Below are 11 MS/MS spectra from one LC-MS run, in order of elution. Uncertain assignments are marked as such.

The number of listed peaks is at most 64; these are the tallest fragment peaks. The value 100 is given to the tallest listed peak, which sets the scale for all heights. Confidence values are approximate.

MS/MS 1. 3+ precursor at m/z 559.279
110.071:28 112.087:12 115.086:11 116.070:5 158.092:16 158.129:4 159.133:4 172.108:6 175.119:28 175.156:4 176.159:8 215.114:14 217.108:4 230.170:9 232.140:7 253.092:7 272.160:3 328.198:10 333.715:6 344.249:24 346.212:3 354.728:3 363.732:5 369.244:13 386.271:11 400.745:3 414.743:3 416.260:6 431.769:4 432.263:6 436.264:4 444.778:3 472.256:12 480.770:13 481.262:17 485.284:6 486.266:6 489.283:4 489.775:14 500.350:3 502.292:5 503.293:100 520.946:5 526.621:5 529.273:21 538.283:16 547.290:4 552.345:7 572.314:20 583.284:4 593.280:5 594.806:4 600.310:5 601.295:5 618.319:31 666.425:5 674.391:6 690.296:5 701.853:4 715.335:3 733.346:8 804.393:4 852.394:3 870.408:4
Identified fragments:
110.071 imm H
112.087 imm R-NH3
158.092 y1-NH3
175.119 y1
215.114 y2-NH3
230.170 tag ion
232.140 y2
328.198 y3-NH3
354.728 b4-H2O++
363.732 b4++
386.271 b1
416.260 y4
432.263 b5++
480.770 b6-H2O++
481.262 b6-NH3++
485.284 y5-H3PO4
489.775 b6++
526.621 precursor-H3PO4+++
538.283 b7-H2O++
547.290 b7++
552.345 b3-H2O
593.280 internal-PSRHD
600.310 y6-H3PO4
715.335 y7-H3PO4
852.394 y8-H3PO4
Best hit: [TMT6plex]-RPSRHDN[Deamidated]S[Phospho]AIGR
How sure: 0.90

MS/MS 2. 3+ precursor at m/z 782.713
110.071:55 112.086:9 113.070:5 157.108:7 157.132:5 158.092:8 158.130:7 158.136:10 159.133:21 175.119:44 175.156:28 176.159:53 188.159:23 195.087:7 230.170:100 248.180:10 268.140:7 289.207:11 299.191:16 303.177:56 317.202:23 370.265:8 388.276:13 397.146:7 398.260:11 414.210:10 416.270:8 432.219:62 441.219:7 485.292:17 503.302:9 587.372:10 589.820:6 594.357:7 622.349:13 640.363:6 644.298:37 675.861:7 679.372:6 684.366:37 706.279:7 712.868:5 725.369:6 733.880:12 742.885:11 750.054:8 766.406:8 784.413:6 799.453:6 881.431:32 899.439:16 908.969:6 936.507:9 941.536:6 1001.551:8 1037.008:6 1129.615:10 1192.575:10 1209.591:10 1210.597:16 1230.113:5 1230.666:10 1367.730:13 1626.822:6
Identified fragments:
110.071 imm H
112.086 imm R-NH3
157.108 y1-H2O
158.092 y1-NH3
175.119 y1
195.087 internal-HG
230.170 tag ion
289.207 a1
303.177 y2
317.202 b1
388.276 a2
398.260 b2-H2O
414.210 y3-H2O
416.270 b2
432.219 y3
441.219 b7-H3PO4++
485.292 b3-H2O
503.302 b3
587.372 internal-TQK[TMT6plex]
622.349 b4-H2O
640.363 b4
644.298 y5
679.372 b5-H2O
684.366 y9++
750.054 precursor-H3PO4+++
766.406 b6-H3PO4
881.431 b7-H3PO4
908.969 b13-H3PO4++
1001.551 y6
1129.615 y7
1230.666 y8
1367.730 y9
Best hit: [TMT6plex]-SVSHGS[Phospho]N[Deamidated]HTQK[TMT6plex]PDEQR
How sure: 0.90

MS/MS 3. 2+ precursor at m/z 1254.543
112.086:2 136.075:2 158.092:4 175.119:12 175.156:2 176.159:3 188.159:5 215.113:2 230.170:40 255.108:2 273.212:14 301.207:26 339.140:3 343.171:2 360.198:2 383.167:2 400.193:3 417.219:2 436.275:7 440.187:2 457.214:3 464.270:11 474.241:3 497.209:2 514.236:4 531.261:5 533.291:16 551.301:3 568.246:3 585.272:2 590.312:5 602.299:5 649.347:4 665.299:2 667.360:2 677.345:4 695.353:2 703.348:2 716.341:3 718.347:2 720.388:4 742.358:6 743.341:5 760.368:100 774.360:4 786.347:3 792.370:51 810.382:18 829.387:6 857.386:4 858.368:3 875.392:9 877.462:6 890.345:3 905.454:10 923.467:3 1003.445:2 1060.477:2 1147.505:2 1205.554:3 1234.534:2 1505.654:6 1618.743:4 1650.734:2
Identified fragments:
112.086 imm R-NH3
136.075 imm Y
158.092 y1-NH3
175.119 y1
230.170 tag ion
273.212 a1
301.207 b1
343.171 y4-NH3
360.198 y4
400.193 y5-NH3
417.219 y5
436.275 a2
457.214 y6-NH3
464.270 b2
474.241 y6
514.236 y7-NH3
531.261 y7
533.291 b3-H2O
551.301 b3
585.272 y8-NH3
590.312 b4-H2O
602.299 y8
667.360 a5
677.345 b5-H2O
695.353 b5
703.348 y9
742.358 y10-H2O
743.341 y10-NH3
760.368 y10
792.370 b6-H2O
810.382 b6
857.386 y11-H2O
858.368 y11-NH3
875.392 y11
905.454 b7-H2O
923.467 b7
1003.445 y13
1060.477 y14
1147.505 y15
1205.554 precursor-H3PO4++
1234.534 y16
1650.734 b16-H3PO4
Best hit: [TMT6plex]-AYSGSDLPS[Phospho]SSSGGAN[Deamidated]GTAGGGGGAR
How sure: 0.90

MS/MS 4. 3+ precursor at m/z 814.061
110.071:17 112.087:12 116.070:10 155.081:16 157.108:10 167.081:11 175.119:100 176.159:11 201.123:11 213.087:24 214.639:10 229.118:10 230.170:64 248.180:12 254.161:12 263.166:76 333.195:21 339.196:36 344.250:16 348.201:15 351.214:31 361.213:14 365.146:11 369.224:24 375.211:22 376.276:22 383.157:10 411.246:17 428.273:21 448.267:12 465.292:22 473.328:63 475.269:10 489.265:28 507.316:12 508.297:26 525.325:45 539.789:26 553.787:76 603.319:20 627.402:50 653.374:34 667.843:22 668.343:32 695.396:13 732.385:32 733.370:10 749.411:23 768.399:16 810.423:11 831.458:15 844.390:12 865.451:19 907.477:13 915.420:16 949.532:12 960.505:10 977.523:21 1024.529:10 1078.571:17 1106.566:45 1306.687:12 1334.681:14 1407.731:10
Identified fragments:
112.087 imm R-NH3
157.108 y1-H2O
175.119 y1
201.123 internal-EV-CO
214.639 y3++
229.118 internal-EV
230.170 tag ion
254.161 internal-PR
263.166 y4++
348.201 y6-H2O++
351.214 internal-PPR
375.211 b4++
411.246 y3-NH3
428.273 y3
489.265 b6++
507.316 y4-H2O
508.297 y4-NH3
525.325 y4
553.787 b7++
603.319 b8++
667.843 b9++
668.343 b9++ iso1
695.396 y6-H2O
732.385 b4-NH3
749.411 b4
810.423 y7-NH3
831.458 b5-NH3
907.477 y8-NH3
949.532 a6
960.505 b6-NH3
977.523 b6
1078.571 a7
1106.566 b7
1306.687 a9
1334.681 b9
Best hit: [TMT6plex]-RSFEVEEVET[Phospho]PNSTPPRR with an M+1 precursor
How sure: 0.70
Next best: [TMT6plex]-RSFEVEEVETPNST[Phospho]PPRR with an M+1 precursor (0.20)

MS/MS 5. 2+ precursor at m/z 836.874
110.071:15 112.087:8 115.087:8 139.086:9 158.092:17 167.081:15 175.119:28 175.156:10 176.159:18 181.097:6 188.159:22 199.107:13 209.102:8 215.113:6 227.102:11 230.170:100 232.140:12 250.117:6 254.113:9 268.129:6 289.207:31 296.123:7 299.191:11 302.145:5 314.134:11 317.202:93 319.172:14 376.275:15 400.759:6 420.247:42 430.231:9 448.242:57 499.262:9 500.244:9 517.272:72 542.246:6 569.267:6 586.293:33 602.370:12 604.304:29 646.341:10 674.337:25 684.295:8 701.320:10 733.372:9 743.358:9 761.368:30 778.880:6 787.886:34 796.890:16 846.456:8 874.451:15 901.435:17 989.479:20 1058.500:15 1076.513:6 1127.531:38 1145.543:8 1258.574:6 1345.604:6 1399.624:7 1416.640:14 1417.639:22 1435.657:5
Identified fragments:
112.087 imm R-NH3
158.092 y1-NH3
175.119 y1
181.097 internal-PT-H2O
199.107 internal-PT
215.113 y2-NH3
227.102 internal-PE
230.170 tag ion
232.140 y2
289.207 a1
296.123 internal-PES-H2O
302.145 y3-NH3
314.134 internal-PES
317.202 b1
319.172 y3
420.247 a2
430.231 b2-H2O
448.242 b2
499.262 y5-H2O
500.244 y5-NH3
517.272 y5
542.246 internal-PESLD
586.293 y6-H3PO4
646.341 a4
674.337 b4
701.320 y7-H3PO4
733.372 a5
743.358 b5-H2O
761.368 b5
787.886 precursor-H3PO4++
846.456 a6
874.451 b6
901.435 y9-H3PO4
989.479 b7
1058.500 b8-H3PO4
1127.531 y11-H3PO4
1258.574 y12-H3PO4
Best hit: [TMT6plex]-SMPESLDS[Phospho]PTSGR
How sure: 0.99

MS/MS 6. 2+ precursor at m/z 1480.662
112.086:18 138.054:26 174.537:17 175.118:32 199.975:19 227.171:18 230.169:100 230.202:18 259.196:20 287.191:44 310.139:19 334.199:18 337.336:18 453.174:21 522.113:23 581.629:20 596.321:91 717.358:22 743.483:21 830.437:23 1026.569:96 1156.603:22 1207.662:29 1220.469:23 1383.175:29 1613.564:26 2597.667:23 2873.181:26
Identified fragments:
112.086 imm R-NH3
175.118 y1
230.169 tag ion
259.196 a1
287.191 b1
310.139 internal-PPD
596.321 b4
717.358 y9
1026.569 y12
Best hit: [TMT6plex]-GPPDFSS[Phospho]DEEREPT[Phospho]PVLGSGAAAAGR with an M+1 precursor
How sure: 0.30
Next best: [TMT6plex]-GPPDFS[Phospho]SDEEREPT[Phospho]PVLGSGAAAAGR with an M+1 precursor (0.25)

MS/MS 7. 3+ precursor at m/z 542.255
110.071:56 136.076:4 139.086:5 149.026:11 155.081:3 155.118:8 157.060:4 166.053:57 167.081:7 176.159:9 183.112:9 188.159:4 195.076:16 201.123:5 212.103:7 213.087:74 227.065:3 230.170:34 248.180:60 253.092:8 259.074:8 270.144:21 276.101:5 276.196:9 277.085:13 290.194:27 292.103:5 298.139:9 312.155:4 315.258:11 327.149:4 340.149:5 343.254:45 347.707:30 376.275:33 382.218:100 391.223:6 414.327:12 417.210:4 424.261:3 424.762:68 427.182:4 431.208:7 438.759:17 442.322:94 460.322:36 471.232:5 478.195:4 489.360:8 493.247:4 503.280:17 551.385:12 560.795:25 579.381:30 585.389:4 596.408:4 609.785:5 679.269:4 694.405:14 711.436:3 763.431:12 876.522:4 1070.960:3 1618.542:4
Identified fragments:
110.071 imm H
166.053 y1
230.170 tag ion
253.092 internal-HD
276.101 y2-H2O
277.085 y2-NH3
290.194 b3++
315.258 a1
343.254 b1
347.707 b4++
382.218 b5-H3PO4++
414.327 a2
431.208 b5++
438.759 b6-H3PO4++
442.322 b2
503.280 b7-H3PO4++
551.385 a3
560.795 b8-H3PO4++
579.381 b3
609.785 b8++
694.405 b4
763.431 b5-H3PO4
Best hit: [TMT6plex]-LVHDS[Phospho]LEDLQM[Oxidation]
How sure: 0.99

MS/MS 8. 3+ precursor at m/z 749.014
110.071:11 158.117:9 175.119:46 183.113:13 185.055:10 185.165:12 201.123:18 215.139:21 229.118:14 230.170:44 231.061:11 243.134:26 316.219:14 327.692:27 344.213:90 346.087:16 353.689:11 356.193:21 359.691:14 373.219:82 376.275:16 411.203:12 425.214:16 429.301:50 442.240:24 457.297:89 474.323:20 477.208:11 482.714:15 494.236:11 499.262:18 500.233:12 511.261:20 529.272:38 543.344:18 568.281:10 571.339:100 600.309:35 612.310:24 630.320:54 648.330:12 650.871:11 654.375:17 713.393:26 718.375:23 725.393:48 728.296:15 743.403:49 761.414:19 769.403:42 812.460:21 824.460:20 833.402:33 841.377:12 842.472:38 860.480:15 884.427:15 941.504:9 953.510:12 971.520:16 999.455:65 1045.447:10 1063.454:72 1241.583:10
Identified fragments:
175.119 y1
201.123 internal-DL-CO
215.139 internal-LT
229.118 internal-DL
230.170 tag ion
231.061 internal-DN[Deamidated]
243.134 internal-LE
316.219 a1
344.213 b1
346.087 internal-DN[Deamidated]D
356.193 y3-NH3
373.219 y3
429.301 a2
442.240 y4-H2O
457.297 b2
529.272 y5-H3PO4
543.344 a3
571.339 b3
630.320 y6-H3PO4
654.375 b4-CH4SO
718.375 b4
728.296 y6
743.403 y7-H3PO4
769.403 b5-CH4SO
833.402 b5
841.377 y7
842.472 y8-H3PO4
884.427 b6-CH4SO
971.520 y9-H3PO4
999.455 b7-CH4SO
1045.447 b7-H2O
1063.454 b7
1241.583 b9-CH4SO
Best hit: [TMT6plex]-NINM[Oxidation]DN[Deamidated]DLEVLTS[Phospho]SPTR
How sure: 0.55
Next best: [TMT6plex]-NINM[Oxidation]DNDLEVLTSS[Phospho]PTR with an M+1 precursor (0.35)

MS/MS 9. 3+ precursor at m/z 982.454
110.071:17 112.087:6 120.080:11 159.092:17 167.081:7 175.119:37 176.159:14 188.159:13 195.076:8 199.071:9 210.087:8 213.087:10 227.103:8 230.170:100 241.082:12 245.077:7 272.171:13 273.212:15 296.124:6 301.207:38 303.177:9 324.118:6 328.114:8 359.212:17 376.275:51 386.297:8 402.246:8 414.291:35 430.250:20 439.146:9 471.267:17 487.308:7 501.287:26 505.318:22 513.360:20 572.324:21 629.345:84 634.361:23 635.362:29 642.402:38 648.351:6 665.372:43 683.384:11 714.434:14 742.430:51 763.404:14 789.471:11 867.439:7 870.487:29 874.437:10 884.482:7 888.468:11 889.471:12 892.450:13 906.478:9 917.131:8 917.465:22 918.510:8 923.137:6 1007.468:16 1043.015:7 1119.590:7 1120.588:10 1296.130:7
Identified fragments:
112.087 imm R-NH3
120.080 imm F
175.119 y1
230.170 tag ion
273.212 a1
301.207 b1
303.177 y2
386.297 a2
402.246 y3
414.291 b2
471.267 y4-H3PO4
513.360 b3
642.402 b4
665.372 y6-H3PO4
789.471 b5
906.478 y9-H3PO4
918.510 b6
1119.590 b8
1120.588 b8 iso1
Best hit: [TMT6plex]-ALVEFESNPEET[Phospho]REPGSPPS[Phospho]VQR with an M+1 precursor
How sure: 0.40
Next best: [TMT6plex]-ALVEFESNPEETREPGS[Phospho]PPS[Phospho]VQR with an M+1 precursor (0.25); [TMT6plex]-ALVEFES[Phospho]NPEETREPGSPPS[Phospho]VQR with an M+1 precursor (0.15); [TMT6plex]-ALVEFESNPEET[Phospho]REPGS[Phospho]PPSVQR with an M+1 precursor (0.15)

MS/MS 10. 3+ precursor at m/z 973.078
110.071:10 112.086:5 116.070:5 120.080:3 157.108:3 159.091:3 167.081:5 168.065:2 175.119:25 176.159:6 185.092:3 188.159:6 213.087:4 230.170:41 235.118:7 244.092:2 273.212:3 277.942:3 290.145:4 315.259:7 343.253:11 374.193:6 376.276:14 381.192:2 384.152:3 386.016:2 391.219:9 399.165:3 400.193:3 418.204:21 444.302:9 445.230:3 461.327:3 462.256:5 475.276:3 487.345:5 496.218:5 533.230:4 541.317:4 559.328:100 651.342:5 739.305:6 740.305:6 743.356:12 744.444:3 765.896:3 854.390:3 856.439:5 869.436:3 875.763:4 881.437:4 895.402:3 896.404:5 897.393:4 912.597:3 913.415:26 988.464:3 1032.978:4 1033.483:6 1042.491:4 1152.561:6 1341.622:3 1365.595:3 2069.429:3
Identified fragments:
110.071 imm H
112.086 imm R-NH3
157.108 y1-H2O
159.091 imm W
175.119 y1
185.092 internal-DP-CO
213.087 internal-DP
230.170 tag ion
235.118 internal-PH
244.092 internal-DQ
290.145 y2
315.259 a1
343.253 b1
381.192 internal-PPW
391.219 internal-PHR
399.165 internal-PWD
400.193 y3-H2O
418.204 y3
444.302 b2
462.256 internal-PHRA
475.276 b6++
496.218 internal-PPWD
533.230 y4
541.317 b3-H2O
559.328 b3
651.342 b10-H3PO4++
739.305 internal-PPWDQD
895.402 y7-H2O
913.415 y7
Best hit: [TMT6plex]-LTDPHRAPS[Phospho]DTGS[Phospho]LS[Phospho]PPWDQDR
How sure: 0.50
Next best: [TMT6plex]-LTDPHRAPS[Phospho]DT[Phospho]GSLS[Phospho]PPWDQDR (0.35)

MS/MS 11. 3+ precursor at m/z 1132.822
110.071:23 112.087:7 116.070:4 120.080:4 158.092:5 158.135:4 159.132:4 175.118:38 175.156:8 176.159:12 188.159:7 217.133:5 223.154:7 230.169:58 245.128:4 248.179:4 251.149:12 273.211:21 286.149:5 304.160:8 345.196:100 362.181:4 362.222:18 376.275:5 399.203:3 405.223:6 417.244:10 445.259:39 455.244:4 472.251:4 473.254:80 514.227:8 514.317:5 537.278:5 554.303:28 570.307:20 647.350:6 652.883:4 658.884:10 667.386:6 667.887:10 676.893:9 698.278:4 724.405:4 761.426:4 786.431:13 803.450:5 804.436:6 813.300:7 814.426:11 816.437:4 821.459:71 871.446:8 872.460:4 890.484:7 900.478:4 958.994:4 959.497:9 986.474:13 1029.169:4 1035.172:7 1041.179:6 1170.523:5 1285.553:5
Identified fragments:
110.071 imm H
112.087 imm R-NH3
120.080 imm F
158.092 y1-NH3
175.118 y1
217.133 internal-PF-CO
223.154 internal-IH-CO
230.169 tag ion
245.128 internal-PF
251.149 internal-IH
286.149 y2-H2O
304.160 y2
345.196 b1
399.203 internal-PPFG
405.223 internal-PGIH
417.244 y3
445.259 a2
455.244 b2-H2O
473.254 b2
514.227 internal-PPFGD
537.278 y4-NH3
554.303 y4
570.307 b3
647.350 internal-PGIHLE
667.386 y5
667.887 y10-H3PO4++
724.405 y6
786.431 a5
803.450 y7-H2O
804.436 y7-NH3
814.426 b5
821.459 y7
871.446 b6
890.484 y8-H3PO4
986.474 b7
1170.523 b9-H3PO4
1285.553 b10-H3PO4
Best hit: [TMT6plex]-DQPPFGDS[Phospho]DDS[Phospho]VEADK[TMT6plex]SS[Phospho]PGIHLER
How sure: 0.95

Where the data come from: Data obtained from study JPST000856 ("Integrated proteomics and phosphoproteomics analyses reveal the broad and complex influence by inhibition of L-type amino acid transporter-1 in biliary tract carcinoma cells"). The sample was sourced from Homo sapiens. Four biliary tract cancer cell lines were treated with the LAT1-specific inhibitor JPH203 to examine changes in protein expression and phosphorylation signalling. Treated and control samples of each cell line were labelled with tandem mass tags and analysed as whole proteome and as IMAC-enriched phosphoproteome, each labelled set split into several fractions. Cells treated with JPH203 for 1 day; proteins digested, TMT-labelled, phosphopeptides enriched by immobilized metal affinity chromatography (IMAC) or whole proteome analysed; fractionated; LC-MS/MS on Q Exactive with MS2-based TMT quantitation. Conditions of this sample: strain: KKU-100; material: biliary tract cancer cells; extract: IMAC phosphopeptide enrichment. The sample was digested using trypsin. Spectra were acquired on Q Exactive.